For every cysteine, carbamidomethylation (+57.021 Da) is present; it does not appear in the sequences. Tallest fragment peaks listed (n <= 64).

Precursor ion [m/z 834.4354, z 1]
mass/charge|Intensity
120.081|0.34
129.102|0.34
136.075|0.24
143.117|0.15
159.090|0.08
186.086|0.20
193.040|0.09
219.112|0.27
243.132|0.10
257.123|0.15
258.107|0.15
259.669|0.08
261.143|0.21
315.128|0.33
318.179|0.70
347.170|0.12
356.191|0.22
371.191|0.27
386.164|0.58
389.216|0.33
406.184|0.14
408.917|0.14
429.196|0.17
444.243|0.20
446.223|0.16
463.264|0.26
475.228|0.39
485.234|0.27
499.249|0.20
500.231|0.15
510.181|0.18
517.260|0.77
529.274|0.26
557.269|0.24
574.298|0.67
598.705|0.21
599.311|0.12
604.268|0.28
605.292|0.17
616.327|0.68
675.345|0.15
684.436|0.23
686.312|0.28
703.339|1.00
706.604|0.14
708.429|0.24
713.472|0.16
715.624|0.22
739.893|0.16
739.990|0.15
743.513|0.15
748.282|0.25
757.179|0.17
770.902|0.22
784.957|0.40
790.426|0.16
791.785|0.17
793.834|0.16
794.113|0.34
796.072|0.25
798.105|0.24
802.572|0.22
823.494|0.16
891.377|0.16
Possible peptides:
1. FAVAGQEL, probability 0.70
2. FAVQQEL, probability 0.30
Another sequence also explains some of the peaks.
Observed mass: 833.428 Da
Ion assignments, taking the likeliest candidate: {"703.339": "b(7)", "517.260": "y(5)", "318.179": "b(3)", "616.327": "y(6)", "574.298": "b(6)", "386.164": "internal AGQE", "120.081": "imm(F)", "315.128": "internal GQE", "389.216": "b(4)", "686.312": "b(7)-NH3", "219.112": "b(2)", "371.191": "y(3)-H2O", "557.269": "b(6)-NH3", "356.191": "internal VAGQ", "261.143": "y(2)", "499.249": "y(5)-H2O", "429.196": "y(4)-NH3", "446.223": "y(4)", "500.231": "y(5)-NH3", "675.345": "a(7)", "257.123": "internal AGQ", "243.132": "y(2)-H2O"}

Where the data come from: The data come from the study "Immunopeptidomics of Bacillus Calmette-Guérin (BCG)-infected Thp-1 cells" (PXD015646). Conditions of this sample: organism: Homo sapiens infected with Mycobacterium bovis BCG; strain: THP-1; material: macrophage-like cells (PMA-differentiated); treatment: infection with BCG-GFP; extract: HLA class I-bound peptides (W6/32 immunoprecipitation); fraction: pooled odd HPLC fractions. Peptides analyzed as is, no protease digest. Spectra were acquired on Orbitrap Fusion Lumos.